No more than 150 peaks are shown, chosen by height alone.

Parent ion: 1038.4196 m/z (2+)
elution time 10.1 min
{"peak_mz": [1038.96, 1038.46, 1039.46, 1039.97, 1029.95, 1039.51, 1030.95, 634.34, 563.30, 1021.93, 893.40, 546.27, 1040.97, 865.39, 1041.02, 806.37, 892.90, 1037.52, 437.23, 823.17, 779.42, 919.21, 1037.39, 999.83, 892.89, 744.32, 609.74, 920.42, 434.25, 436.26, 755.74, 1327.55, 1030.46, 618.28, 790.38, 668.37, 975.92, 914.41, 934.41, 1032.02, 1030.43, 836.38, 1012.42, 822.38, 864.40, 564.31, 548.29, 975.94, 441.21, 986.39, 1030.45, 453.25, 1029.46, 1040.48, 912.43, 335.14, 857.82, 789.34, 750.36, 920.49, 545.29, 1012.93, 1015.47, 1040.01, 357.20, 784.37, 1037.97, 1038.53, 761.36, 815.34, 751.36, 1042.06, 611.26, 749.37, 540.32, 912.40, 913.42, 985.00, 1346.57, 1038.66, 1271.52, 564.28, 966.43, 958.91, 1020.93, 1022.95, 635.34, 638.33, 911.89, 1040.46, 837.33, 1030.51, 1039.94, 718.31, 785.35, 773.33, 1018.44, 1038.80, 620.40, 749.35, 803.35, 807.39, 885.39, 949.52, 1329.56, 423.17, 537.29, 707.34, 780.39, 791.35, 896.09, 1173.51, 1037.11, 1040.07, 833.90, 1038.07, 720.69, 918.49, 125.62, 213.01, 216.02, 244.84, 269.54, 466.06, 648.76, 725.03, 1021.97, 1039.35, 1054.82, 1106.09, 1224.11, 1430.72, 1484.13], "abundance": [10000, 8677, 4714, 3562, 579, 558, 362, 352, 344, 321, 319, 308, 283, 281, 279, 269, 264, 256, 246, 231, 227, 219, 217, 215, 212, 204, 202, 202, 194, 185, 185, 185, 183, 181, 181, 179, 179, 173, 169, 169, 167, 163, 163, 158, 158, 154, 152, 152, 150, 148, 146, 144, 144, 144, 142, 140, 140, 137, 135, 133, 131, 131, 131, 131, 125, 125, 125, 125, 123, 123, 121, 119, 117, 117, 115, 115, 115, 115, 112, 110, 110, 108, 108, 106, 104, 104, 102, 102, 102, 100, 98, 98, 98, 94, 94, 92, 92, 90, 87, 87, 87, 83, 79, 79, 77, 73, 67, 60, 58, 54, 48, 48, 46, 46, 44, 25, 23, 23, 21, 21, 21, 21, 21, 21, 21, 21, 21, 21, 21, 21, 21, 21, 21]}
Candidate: AGYGSQGNANDEYDAEQMR
Est. probability: 99%
Modifications: none; Formula: C83H122N26O35S; Calculated monoisotopic mass: 2074.8287 Da; Mass error: -1.9 ppm; Intensity explained: 8%; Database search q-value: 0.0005; Taxon: Saccharomyces cerevisiae; Neutral mass: 2074.825 Da
Fragment annotation: 634.34 y(5) | 563.30 y(4) | 546.27 b(6)-H2O | 806.37 b(9) | 892.90 y(16)++ | 434.25 y(3) | 436.26 b(5) | 1327.55 b(13) | 864.40 y(15)++ | 1029.46 parent-H2O++ | 912.43 y(7) | 789.34 b(9)-NH3 | 920.49 b(10) | 545.29 y(4)-H2O | 749.37 y(6) | 564.28 b(6) | 635.34 y(5) isotope | 718.31 b(8)-NH3 | 1018.44 b(11)-NH3 | 807.39 b(9) isotope | 707.34 a(8)

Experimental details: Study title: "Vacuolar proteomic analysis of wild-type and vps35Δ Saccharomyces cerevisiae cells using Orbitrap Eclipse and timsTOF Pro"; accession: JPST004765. The specimen is from Saccharomyces cerevisiae. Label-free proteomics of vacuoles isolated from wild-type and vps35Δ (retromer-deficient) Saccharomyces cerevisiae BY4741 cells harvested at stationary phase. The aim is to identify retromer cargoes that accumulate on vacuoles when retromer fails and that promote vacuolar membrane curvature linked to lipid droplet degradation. Sample details: strain: BY4741; material: isolated vacuoles; genotype: vps35 deletion; time: stationary phase. The digesting enzyme was trypsin. MS2 resolution: low (0.5 m/z tolerance).